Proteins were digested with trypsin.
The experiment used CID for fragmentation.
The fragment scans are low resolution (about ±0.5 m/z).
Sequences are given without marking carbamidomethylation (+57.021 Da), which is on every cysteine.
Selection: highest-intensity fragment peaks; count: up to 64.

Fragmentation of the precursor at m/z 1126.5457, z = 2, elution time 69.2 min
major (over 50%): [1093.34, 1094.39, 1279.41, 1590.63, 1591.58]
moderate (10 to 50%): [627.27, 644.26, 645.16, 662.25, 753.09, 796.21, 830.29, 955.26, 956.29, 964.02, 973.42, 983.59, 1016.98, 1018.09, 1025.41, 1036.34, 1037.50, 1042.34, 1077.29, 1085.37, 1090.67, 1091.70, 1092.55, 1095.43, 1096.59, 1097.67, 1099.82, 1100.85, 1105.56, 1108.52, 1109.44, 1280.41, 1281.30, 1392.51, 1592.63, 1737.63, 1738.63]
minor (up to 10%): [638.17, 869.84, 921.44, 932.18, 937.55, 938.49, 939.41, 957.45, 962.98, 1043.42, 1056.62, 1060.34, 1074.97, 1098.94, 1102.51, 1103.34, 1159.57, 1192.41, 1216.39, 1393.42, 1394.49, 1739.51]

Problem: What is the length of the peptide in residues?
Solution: Residue count: 21.

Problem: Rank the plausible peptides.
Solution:
1. TSVNLFPTISVGPSVDSSCER 99%

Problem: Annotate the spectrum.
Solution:
| m/z | ion |
|---|---|
| 638.17 | y(5) |
| 753.09 | y(6) |
| 1036.34 | y(9) |
| 1093.34 | y(10) |
| 1192.41 | y(11) |
| 1279.41 | y(12) |
| 1392.51 | y(13) |
| 1590.63 | y(15) |
| 1737.63 | y(16) |
| 662.25 | b(6) |
| 973.42 | b(9) |
| 1060.34 | b(10) |
| 1159.57 | b(11) |
| 1216.39 | b(12) |
| 921.44 | y(8)-18 |
| 644.26 | b(6)-18 |
| 1037.50 | y(9) iso1 |
| 1094.39 | y(10) iso1 |
| 1280.41 | y(12) iso1 |
| 1393.42 | y(13) iso1 |
| 1591.58 | y(15) iso1 |
| 1738.63 | y(16) iso1 |